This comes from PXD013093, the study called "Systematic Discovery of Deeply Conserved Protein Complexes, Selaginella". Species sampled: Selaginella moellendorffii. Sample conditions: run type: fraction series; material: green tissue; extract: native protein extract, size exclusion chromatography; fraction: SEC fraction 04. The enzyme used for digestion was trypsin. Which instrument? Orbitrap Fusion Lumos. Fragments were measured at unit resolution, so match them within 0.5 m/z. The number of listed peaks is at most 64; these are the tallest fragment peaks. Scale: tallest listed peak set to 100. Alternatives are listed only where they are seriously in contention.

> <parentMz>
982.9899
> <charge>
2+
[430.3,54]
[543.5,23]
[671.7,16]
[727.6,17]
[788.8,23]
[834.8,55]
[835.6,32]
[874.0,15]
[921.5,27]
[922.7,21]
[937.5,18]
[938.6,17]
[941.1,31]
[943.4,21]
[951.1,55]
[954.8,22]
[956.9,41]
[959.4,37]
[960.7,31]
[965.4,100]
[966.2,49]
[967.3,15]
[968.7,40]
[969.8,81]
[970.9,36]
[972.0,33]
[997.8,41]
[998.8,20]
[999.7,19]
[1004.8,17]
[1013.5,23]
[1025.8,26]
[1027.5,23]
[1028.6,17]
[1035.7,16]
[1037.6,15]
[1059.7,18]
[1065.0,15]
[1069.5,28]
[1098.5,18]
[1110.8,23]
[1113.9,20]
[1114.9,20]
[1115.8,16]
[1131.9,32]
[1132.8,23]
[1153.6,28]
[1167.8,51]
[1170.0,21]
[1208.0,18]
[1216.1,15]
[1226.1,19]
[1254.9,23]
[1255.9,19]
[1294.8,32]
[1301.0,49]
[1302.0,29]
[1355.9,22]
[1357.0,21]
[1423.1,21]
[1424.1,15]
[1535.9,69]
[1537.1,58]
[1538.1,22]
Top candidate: DSFFLTSGLYYQLPTGR - secure, 99%
Calculated monoisotopic mass: 1963.9680 Da; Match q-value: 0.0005; From protein: Peroxidase (SELMODRAFT_182951, D8SV34); Protein positions: 130-146; Taxon: Selaginella moellendorffii; Measured neutral mass: 1963.965 Da
Peak annotations:
| m/z | ion |
|---|---|
| 430.3 | y4 |
| 543.5 | y5 |
| 671.7 | y6 |
| 834.8 | y7 |
| 997.8 | y8 |
| 1110.8 | y9 |
| 1167.8 | y10 |
| 1254.9 | y11 |
| 1355.9 | y12 |
| 968.7 | b9 |
| 1131.9 | b10 |
| 1294.8 | b11 |
| 1535.9 | b13 |
| 835.6 | y7 isotope |
| 998.8 | y8 isotope |
| 1132.8 | b10 isotope |
| 1255.9 | y11 isotope |
| 1357.0 | y12 isotope |
| 1537.1 | b13 isotope |